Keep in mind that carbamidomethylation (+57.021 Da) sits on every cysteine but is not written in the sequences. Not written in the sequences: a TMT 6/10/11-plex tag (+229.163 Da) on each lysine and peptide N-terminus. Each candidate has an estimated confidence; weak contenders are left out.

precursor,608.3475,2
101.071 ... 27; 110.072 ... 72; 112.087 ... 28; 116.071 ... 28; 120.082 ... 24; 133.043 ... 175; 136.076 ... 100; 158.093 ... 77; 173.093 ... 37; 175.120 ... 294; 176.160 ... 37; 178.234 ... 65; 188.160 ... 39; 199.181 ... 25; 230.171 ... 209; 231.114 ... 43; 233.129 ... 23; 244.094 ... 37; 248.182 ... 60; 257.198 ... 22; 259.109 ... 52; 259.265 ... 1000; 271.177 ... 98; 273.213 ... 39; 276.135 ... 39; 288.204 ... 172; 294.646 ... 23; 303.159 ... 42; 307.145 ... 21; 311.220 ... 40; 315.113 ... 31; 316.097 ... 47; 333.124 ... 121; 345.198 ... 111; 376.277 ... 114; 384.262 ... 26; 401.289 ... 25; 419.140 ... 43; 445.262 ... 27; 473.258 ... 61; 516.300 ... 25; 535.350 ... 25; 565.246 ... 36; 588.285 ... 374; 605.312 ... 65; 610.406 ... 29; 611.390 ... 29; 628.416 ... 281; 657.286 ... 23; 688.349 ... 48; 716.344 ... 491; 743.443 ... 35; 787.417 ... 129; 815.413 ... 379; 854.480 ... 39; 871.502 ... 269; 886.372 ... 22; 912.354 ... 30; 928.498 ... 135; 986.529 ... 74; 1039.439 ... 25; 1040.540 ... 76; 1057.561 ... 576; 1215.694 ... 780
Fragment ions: Imm-Q at 101.07 | Imm-R-NH3 at 112.09 | y1-NH3 at 158.09 | y1 at 175.12 | cleaved tag at 230.17 | y2-NH3 at 271.18 | y2 at 288.20 | b1 at 345.20 | y3-NH3 at 384.26 | y3 at 401.29 | a2 at 445.26 | b2 at 473.26 | b3 at 588.29 | y5-NH3 at 611.39 | y5 at 628.42 | a4 at 688.35 | b4 at 716.34 | y6 at 743.44 | a5 at 787.42 | b5 at 815.41 | y7-NH3 at 854.48 | y7 at 871.50 | b6 at 928.50 | prec at 1215.69
Candidate peptides:
  DQN[+0.9840]QVILR	0.99
Precursor error: -1.4 ppm
Share of listed intensity explained: 55%
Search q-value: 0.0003
Protein: Sporulation protein YdcC (ydcC, P96619)
Protein's organism: Bacillus subtilis
Precursor neutral mass: 1214.680 Da

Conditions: The sample under study is from Bacillus subtilis PY79. Sample details: strain: PY79; material: mature spores; extract: high pH reversed-phase peptide fraction; fraction: 1. enzyme=trypsin. The data come from Orbitrap Fusion.